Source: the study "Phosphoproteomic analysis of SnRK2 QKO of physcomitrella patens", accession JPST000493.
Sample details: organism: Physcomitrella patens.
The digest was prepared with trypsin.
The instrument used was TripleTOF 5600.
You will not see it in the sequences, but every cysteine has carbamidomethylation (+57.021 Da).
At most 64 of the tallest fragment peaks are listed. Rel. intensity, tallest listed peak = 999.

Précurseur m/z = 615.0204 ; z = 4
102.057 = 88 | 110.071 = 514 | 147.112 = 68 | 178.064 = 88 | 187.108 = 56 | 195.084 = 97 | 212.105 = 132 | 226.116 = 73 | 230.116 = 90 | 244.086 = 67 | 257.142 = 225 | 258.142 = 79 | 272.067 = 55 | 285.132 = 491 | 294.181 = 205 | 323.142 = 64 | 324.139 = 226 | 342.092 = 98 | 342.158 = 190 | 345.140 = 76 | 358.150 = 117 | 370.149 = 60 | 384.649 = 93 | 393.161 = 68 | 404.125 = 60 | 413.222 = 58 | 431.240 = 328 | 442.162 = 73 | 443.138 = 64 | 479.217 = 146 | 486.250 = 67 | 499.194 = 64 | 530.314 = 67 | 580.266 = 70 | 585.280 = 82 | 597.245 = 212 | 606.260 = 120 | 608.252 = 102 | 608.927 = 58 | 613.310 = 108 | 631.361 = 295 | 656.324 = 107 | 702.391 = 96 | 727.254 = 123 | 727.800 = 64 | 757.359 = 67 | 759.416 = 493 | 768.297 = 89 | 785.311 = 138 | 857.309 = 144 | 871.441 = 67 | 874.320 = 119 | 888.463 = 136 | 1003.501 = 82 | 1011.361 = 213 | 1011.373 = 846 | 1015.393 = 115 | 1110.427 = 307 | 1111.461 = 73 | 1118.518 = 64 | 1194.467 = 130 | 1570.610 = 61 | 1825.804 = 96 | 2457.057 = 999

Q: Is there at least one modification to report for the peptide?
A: The answer is no.

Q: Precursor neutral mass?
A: 2456.052 Da [(m/z − 1.00728) × 4].

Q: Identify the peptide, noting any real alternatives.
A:
* HFGHECQDVTQDDEGATVHFK | 99%

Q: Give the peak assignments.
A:
m/z 2457.057: prec
m/z 1011.373: b8
m/z 110.071: imm. H
m/z 759.416: y7
m/z 285.132: b2
m/z 431.240: y3
m/z 1110.427: b9
m/z 631.361: y5
m/z 324.139: b3-H2O
m/z 257.142: a2
m/z 597.245: b10-H2O^2
m/z 294.181: y2
m/z 342.158: b3
m/z 479.217: b4
m/z 785.311: b13^2
m/z 888.463: y8
m/z 212.105: int(TQ-H2O)
m/z 1194.467: b10-NH3
m/z 606.260: b10^2
m/z 608.252: b5
m/z 702.391: y6
m/z 384.649: b6^2
m/z 230.116: int(TQ)
m/z 768.297: b6
m/z 1003.501: y9
m/z 345.140: int(TQD)
m/z 580.266: a5
m/z 147.112: y1
m/z 530.314: y4
m/z 871.441: y8-NH3
m/z 727.800: b12^2
m/z 1118.518: y10
m/z 404.125: int(CQD)

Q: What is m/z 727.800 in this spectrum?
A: The signal at m/z 727.800 is annotated b12^2: the first 12 residues (HFGHECQDVTQD), charge 2+.

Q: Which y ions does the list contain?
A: y1, y2, y3, y4, y5, y6, y7, y8, y9 and y10.

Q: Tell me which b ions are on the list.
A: b2, b3, b4, b5, b6, b8, b9, b10, b12 and b13.